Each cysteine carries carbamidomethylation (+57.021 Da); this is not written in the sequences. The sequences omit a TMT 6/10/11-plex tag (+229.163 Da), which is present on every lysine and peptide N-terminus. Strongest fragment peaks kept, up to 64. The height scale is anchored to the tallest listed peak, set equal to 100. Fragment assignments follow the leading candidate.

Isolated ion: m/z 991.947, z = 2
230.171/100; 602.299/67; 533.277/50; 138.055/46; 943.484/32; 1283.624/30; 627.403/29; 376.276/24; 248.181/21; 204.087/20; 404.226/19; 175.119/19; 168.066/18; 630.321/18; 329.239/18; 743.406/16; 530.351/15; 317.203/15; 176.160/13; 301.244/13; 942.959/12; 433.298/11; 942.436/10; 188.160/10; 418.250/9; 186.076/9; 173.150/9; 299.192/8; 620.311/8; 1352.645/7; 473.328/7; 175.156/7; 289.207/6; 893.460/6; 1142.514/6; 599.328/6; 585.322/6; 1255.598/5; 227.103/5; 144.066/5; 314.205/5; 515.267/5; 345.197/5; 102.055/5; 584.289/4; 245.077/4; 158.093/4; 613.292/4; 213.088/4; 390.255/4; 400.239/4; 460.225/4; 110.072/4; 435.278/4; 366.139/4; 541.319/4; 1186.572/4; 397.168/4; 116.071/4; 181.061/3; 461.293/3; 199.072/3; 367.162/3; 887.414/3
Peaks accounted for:
  175.119 y1+ +R
  404.226 y4+ +SAA
  630.321 y6+ +PE
  743.406 y7+ +L
  943.484 y9+ +AE
  1186.572 y12+ +GAD
  1283.624 y13+ +P
  397.168 b1+ +S(ph)
  158.093 y1-NH3+
  613.292 y6-NH3+
  400.239 b2-H3PO4+
  515.267 b3-H3PO4+
  602.299 b4-H3PO4+
  942.436 b8-H3PO4+
  1142.514 b10-H3PO4+
  1255.598 b11-H3PO4+
  1352.645 b12-H3PO4+
  942.959 precursor-H3PO4++
  102.055 immonium E
  230.171 whole tag
Proposed peptides:
  S(ph)TDSPGADAELPESAAR [more likely than not]
  STDS(ph)PGADAELPESAAR [less likely]
From protein: Beta/gamma crystallin domain-containing protein 1 (CRYBG1, Q9Y4K1); Observed mass: 1981.879 Da

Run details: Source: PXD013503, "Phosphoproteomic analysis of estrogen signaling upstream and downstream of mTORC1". The sample under study is from Homo sapiens. The sample: strain: MCF-7; material: cells; mixed conditions: estrogen; estrogen plus rapamycin. These spectra were measured on Q Exactive.